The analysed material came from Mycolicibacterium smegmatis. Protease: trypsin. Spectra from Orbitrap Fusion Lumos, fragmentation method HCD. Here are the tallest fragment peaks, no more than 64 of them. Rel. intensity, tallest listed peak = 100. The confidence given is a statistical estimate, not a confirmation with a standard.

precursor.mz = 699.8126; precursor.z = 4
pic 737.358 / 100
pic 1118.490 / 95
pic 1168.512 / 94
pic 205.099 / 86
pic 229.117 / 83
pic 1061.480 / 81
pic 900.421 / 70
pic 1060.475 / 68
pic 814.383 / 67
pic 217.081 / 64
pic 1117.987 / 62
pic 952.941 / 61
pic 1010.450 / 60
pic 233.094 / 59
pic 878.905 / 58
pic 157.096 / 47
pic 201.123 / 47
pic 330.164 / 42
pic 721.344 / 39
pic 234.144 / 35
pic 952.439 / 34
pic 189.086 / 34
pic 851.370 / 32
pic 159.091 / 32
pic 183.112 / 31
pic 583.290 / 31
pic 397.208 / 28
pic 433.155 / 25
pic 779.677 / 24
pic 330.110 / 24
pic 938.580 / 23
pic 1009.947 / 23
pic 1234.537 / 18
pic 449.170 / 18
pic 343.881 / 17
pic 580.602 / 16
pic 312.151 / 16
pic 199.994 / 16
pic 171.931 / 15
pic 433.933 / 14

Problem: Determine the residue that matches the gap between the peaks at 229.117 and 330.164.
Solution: Here the gap is 101.047, a match for threonine (T) with its residue mass of 101.048.

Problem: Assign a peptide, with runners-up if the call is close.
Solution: IDTMTDTDFEWFEHKYPGWYSK - 99%

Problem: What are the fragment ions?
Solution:
imm W	159.091
internal DT-CO	189.086
a2	201.123
internal TM-CO	205.099
internal DT	217.081
b2	229.117
internal TM	233.094
y2	234.144
b3-H2O	312.151
b3	330.164
y3	397.208
internal TDTD	433.155
internal DTMT	449.170
y4	583.290
y11(2+)	721.344
y6	737.358
y12(2+)	814.383
y13(2+)	878.905
y7	900.421
y14(2+)	952.439
y14(2+) M+1	952.941
y15(2+)	1009.947
y16(2+)	1060.475
y17(2+)	1117.987
y17(2+) M+1	1118.490
y18(2+)	1168.512

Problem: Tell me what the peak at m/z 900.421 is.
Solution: Peak m/z 900.421 -> y7: the last 7 residues (YPGWYSK), charge 1+.

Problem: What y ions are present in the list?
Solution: y2, y3, y4, y6, y7, y11, y12, y13, y14, y15, y16, y17 and y18.